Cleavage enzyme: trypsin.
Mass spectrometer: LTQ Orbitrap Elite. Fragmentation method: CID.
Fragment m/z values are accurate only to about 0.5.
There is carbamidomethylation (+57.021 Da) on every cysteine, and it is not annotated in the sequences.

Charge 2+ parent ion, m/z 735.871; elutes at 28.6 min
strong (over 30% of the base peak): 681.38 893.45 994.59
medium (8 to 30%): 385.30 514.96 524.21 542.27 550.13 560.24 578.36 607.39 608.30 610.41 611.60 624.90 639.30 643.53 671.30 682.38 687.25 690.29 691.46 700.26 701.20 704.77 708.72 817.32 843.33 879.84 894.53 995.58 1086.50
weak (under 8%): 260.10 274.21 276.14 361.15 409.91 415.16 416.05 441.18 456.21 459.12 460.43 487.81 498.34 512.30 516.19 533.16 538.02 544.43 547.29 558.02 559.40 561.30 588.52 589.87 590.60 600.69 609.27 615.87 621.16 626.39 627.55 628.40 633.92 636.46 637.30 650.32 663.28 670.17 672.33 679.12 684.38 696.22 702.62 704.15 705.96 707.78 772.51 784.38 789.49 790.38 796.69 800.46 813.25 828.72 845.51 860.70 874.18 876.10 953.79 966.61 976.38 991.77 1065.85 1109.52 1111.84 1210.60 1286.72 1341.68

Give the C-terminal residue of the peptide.
Arginine [R].

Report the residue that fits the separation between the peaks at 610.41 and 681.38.
The separation is 70.97, consistent with alanine (A) at residue mass 71.04.

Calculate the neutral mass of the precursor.
1469.727 Da, from (m/z − 1.00728) × 2.

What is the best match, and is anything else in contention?
1) FGSGGATPDAPQPLR, confident

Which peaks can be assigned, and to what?
274.21 [b3-H2O], 385.30 [y3], 459.12 [b6-H2O], 560.24 [b7-H2O], 561.30 [b7-H2O 13C], 578.36 [b7], 610.41 [y5], 611.60 [y5 13C], 624.90 [y13-H2O^2+], 681.38 [y6], 682.38 [y6 13C], 790.38 [b9], 843.33 [b10-H2O], 893.45 [y8], 894.53 [y8 13C], 994.59 [y9], 995.58 [y9 13C], 1086.50 [b12]

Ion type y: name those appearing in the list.
y3, y5, y6, y8 and y9.

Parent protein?
Alpha-2-macroglobulin (MXAN_2974, Q1D840, Myxococcus xanthus), residues 1226 to 1240.